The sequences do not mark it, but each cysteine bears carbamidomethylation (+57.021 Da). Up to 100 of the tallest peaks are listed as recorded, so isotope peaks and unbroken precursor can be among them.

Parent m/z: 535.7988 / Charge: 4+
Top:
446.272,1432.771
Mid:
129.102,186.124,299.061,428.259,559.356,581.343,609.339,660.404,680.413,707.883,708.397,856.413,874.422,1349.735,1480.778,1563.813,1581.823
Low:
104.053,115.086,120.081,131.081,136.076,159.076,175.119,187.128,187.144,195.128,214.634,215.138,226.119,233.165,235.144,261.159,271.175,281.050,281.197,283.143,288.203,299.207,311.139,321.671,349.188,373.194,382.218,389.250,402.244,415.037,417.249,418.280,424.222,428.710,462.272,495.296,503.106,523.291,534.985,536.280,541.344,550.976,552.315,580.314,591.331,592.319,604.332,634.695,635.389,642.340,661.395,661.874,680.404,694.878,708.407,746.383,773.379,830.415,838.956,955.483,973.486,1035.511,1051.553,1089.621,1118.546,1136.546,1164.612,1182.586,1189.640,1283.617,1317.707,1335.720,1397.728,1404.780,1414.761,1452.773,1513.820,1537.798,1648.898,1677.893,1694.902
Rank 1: GKLFYVPQRPYMTLGTLR
How sure: secure
Modified residues: none
Calculated mass: 2139.1663 Da
Intensity explained: 82%
Cleavages seen: 15 of 17
Measured neutral mass: 2139.166 Da
Residues whose order the peaks leave open: G1-K2, P10-Y11
Peak labels: 175.12 [y1], 288.20 [y2], 389.25 [y3], 195.13 [y3 2+], 559.36 [y5], 660.40 [y6], 1051.55 [y9], 604.33 [y10 2+], 1335.72 [y11], 1432.77 [y12], 186.12 [b2], 299.21 [b3], 446.27 [b4], 609.34 [b5], 708.41 [b6], 1089.62 [b9], 1349.74 [b11], 1480.78 [b12], 1581.82 [b13], 1694.90 [b14], 271.18 [y2-NH3], 428.26 [y4-H2O], 541.34 [y5-H2O], 1189.64 [y10-H2O], 1317.71 [y11-H2O], 1414.76 [y12-H2O], 707.88 [y12-H2O 2+], 1513.82 [y13-H2O], 281.20 [b3-H2O], 214.63 [b4-H2O 2+], 591.33 [b5-H2O], 1563.81 [b13-H2O], 1677.89 [b14-NH3], 838.96 [b14-H2O 2+], 418.28 [a4], 581.34 [a5], 680.41 [a6], 1452.77 [a12], 131.08 [GT-CO internal], 159.08 [GT internal], 187.14 [TL-CO internal], 215.14 [TL internal], 226.12 [PQ internal], 233.17 [LF-CO internal], 261.16 [LF internal], 283.14 [FY-CO internal], 311.14 [FY internal], 382.22 [PQR internal], 424.22 [LFY internal], 523.29 [LFYV internal], 552.32 [KLFY internal], 773.38 [PQRPYM internal], 104.05 [immonium M], 120.08 [immonium F], 136.08 [immonium Y], 187.13 [b2 13C]

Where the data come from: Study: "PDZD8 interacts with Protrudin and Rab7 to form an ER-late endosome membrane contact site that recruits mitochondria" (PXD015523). Species sampled: Homo sapiens. Recorded for this sample: strain: HCT116; material: cells; treatment: DSP crosslinking; extract: immunoprecipitation, on-bead tryptic digest. Enzyme used for proteolysis: trypsin. Instrument used: Q Exactive Plus. Fragment peaks have been charge-reduced to 1+ wherever their charge could be determined.